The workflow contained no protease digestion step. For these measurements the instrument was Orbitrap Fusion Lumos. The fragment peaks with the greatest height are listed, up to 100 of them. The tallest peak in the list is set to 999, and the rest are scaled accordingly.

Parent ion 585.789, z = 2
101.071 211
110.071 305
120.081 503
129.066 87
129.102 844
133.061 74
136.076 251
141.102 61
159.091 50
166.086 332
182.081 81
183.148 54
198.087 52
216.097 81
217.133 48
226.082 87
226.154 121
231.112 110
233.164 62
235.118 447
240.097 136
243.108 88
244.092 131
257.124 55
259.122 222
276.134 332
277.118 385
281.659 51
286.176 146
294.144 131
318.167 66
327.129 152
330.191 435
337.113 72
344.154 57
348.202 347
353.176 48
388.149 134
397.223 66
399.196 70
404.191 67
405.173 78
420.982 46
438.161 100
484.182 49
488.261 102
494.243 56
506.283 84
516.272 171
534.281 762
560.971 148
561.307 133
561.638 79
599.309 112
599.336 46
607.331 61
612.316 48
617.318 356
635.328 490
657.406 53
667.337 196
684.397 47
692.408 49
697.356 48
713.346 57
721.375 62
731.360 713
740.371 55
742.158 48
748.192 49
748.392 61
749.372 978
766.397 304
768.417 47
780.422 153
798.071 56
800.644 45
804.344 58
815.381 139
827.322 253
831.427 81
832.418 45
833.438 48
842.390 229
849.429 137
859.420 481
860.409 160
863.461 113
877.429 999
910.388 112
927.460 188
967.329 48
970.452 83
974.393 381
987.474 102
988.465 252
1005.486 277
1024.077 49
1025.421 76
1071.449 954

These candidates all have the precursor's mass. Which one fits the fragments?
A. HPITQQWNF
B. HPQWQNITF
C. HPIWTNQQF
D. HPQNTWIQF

Candidate C.

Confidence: near certain, 99%
Peak labels:
101.071 → imm Q
110.071 → imm H
120.081 → imm F
159.091 → imm W
166.086 → y1
198.087 → internal TN-H2O
216.097 → internal TN
235.118 → b2
243.108 → internal NQ
257.124 → internal QQ
276.134 → y2-H2O
277.118 → y2-NH3
294.144 → y2
318.167 → b5²⁺
330.191 → b3-H2O
344.154 → internal TNQ
348.202 → b3
397.223 → internal PIW
404.191 → y3-H2O
405.173 → y3-NH3
494.243 → b8-H2O²⁺
506.283 → a4
516.272 → b4-H2O
534.281 → b4
607.331 → a5
612.316 → internal PIWTN
617.318 → b5-H2O
635.328 → b5
721.375 → a6
731.360 → b6-H2O
740.371 → internal PIWTNQ
749.372 → b6
849.429 → a7
859.420 → b7-H2O
860.409 → b7-NH3
877.429 → b7
987.474 → b8-H2O
988.465 → b8-NH3
1005.486 → b8